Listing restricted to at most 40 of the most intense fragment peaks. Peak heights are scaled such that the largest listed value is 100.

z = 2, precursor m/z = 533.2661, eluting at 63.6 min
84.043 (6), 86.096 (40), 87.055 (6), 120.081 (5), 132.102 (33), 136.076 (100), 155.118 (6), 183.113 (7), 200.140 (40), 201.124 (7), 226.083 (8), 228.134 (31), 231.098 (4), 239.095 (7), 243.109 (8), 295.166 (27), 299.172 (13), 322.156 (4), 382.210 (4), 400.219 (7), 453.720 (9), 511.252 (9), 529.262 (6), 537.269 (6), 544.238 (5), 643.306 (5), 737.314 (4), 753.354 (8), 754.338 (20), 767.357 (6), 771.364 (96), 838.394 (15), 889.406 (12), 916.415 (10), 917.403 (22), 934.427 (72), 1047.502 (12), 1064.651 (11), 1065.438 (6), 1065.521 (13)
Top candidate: NLATENQYL [almost certain]
Mods: none; Molecular formula: C46H72N12O17; Precursor error: +3.6 ppm; Cleavages seen: 7 of 8; Source protein: Cell cycle progression protein 1 (CCPG1, Q9ULG6); Taxon: Homo sapiens; Observed mass: 1064.518 Da; Order taken from the database: N1-L2
Interpreted peaks: 86.096 -> L/I immonium, 87.055 -> a1, 132.102 -> y1, 136.076 -> Y immonium, 200.140 -> a2, 228.134 -> b2, 231.098 -> int. TE, 243.109 -> int. NQ, 295.166 -> y2, 299.172 -> b3, 382.210 -> b4-H2O, 400.219 -> b4, 511.252 -> b5-H2O, 529.262 -> b5, 537.269 -> y4, 643.306 -> b6, 753.354 -> b7-H2O, 754.338 -> b7-NH3, 767.357 -> y6, 771.364 -> b7, 838.394 -> y7, 916.415 -> b8-H2O, 917.403 -> b8-NH3, 934.427 -> b8, 1065.521 -> precursor

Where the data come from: The sample material stems from Homo sapiens. Conditions of this sample: run type: fraction series; strain: SK-N-MC expressing HLA-A*02:01; material: cells; health: Ewing sarcoma; treatment: untreated; extract: HLA class I peptides (bb7.2 immunoprecipitation); fraction: 8. Data were acquired on peptides that had not been treated with a protease. For these measurements the instrument was Orbitrap Fusion.